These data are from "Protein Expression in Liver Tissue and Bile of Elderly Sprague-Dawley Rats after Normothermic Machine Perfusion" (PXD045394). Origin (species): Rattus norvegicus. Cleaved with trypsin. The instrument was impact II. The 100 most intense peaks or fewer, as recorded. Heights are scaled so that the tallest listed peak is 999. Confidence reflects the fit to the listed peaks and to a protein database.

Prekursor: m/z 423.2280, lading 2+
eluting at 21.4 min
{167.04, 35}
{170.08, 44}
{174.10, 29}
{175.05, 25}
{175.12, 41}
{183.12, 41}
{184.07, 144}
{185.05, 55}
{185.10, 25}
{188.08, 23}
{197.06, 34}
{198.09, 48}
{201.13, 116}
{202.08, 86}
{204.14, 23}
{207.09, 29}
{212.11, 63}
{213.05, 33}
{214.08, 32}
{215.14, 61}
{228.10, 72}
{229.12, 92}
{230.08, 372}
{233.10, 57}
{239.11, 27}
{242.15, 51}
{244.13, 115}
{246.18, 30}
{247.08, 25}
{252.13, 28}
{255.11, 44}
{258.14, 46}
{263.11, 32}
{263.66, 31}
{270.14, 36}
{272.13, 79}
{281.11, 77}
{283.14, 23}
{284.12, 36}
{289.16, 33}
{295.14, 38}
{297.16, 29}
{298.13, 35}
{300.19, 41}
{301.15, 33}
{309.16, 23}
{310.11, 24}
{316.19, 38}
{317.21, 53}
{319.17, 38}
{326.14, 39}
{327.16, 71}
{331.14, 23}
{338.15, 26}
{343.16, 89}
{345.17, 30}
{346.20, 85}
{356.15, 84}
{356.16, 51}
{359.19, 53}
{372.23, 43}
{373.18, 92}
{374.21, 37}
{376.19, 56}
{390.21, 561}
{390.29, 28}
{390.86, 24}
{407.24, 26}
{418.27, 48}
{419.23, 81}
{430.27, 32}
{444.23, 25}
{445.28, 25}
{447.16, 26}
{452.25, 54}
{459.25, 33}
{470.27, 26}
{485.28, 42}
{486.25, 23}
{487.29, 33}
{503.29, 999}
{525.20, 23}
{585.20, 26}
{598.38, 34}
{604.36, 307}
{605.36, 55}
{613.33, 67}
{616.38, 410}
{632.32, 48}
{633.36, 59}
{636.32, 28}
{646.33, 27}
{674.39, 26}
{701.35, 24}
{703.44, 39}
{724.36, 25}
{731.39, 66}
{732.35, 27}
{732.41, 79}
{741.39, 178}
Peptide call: NDLLTNR (0.99)
Matched intensity: 44%; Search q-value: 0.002; Specificity: one end was not made by the enzyme; Order not fixed by the main ion series: none
Matched peaks:
503.29	y4
390.21	y3
616.38	y5
230.08	b2
229.12	int. DL
373.18	y3-NH3
343.16	b3
202.08	a2
272.13	y2-NH3
731.39	y6
215.14	int. LT
485.28	y4-H2O
175.12	y1
326.14	b3-NH3
289.16	y2
213.05	b2-NH3